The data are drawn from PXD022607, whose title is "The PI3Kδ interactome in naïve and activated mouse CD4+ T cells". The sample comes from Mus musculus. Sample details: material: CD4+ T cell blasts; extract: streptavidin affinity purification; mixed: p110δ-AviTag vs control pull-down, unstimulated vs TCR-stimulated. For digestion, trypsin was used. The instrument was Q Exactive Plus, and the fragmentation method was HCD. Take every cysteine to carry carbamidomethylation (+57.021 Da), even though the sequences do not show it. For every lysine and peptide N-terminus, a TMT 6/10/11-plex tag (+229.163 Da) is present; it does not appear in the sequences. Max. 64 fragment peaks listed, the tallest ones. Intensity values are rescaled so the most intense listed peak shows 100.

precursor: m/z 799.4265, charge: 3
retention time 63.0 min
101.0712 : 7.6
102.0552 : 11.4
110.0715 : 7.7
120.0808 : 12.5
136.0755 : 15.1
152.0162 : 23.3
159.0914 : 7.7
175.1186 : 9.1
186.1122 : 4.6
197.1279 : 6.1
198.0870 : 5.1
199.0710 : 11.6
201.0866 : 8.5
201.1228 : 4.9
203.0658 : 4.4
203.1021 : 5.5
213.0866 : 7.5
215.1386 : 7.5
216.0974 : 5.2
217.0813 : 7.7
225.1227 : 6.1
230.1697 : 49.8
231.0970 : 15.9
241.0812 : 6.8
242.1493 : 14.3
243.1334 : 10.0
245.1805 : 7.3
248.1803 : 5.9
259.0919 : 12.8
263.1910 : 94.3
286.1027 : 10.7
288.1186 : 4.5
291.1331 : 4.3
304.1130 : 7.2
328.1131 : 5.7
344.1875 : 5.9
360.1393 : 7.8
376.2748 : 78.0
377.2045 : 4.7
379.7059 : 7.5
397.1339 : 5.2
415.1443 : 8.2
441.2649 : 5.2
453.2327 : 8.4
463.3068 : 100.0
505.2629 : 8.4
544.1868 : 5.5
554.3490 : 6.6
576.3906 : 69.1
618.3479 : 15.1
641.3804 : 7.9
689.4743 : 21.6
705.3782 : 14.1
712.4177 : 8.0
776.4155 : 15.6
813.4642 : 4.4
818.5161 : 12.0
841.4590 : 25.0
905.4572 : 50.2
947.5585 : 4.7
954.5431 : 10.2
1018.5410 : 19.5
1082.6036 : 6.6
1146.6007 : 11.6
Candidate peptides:
1. M[Oxidation]QLSAELQSDTEEILSK: firm, 99%
Modified residues: oxidation on M1
Chemical formula: C96[13C]8H176N22[15N]2O37S
Theoretical neutral mass: 2395.2558 Da
Matched intensity: 75%
Bonds covered: 14 of 16
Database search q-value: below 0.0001
From protein: U5 small nuclear ribonucleoprotein 200 kDa helicase (Snrnp200, Q6P4T2)
Precursor neutral mass: 2395.258 Da
Residues whose order the peaks leave open: S9-T11
Peak identities: 376.2748: y1; 463.3068: y2; 576.3906: y3; 689.4743: y4; 818.5161: y5; 947.5585: y6; 377.2045: b1; 505.2629: b2; 618.3479: b3; 705.3782: b4; 776.4155: b5; 905.4572: b6; 1018.5410: b7; 1146.6007: b8; 441.2649: b2-CH4SO; 554.3490: b3-CH4SO; 641.3804: b4-CH4SO; 712.4177: b5-CH4SO; 841.4590: b6-CH4SO; 954.5431: b7-CH4SO; 1082.6036: b8-CH4SO; 198.0870: internal QS-H2O; 199.0710: internal DT-H2O; 201.0866: internal AE; 201.1228: internal LS; 203.0658: internal SD; 203.1021: internal TE-CO; 213.0866: internal TE-H2O; 215.1386: internal EL-CO; 216.0974: internal QS; 217.0813: internal DT; 225.1227: internal EL-H2O; 231.0970: internal TE; 241.0812: internal EE-H2O; 242.1493: internal QL; 243.1334: internal EL; 259.0919: internal EE; 286.1027: internal SDT-H2O; 288.1186: internal SAE; 304.1130: internal SDT; 360.1393: internal TEE; 101.0712: imm Q; 102.0552: imm E; 230.1697: whole tag